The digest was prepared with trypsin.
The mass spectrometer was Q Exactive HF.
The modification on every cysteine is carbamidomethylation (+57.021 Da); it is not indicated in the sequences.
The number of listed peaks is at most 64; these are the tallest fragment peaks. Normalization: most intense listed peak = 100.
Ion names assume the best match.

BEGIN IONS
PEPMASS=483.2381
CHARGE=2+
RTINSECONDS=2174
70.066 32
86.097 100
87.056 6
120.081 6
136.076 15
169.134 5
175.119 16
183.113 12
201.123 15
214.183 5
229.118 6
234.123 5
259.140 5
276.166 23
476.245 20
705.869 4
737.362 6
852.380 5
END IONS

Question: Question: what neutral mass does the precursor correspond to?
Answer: The neutral mass is 964.462 Da, from (m/z − 1.00728) × 2.

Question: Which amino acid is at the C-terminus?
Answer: Arginine (R)

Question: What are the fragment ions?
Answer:
175.119,y1
276.166,y2
476.245,y4
737.362,y6
852.380,y7
229.118,b2
259.140,y2-NH3
201.123,a2
86.097,immonium L/I
87.056,immonium N
120.081,immonium F

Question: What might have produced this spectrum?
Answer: LDNFAETR (confidence 99%)

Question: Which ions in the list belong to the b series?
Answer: b2.

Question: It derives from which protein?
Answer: Peptidase M13 (NS220_16415, A0A147ETF0, Microbacterium testaceum), residues 164 to 171.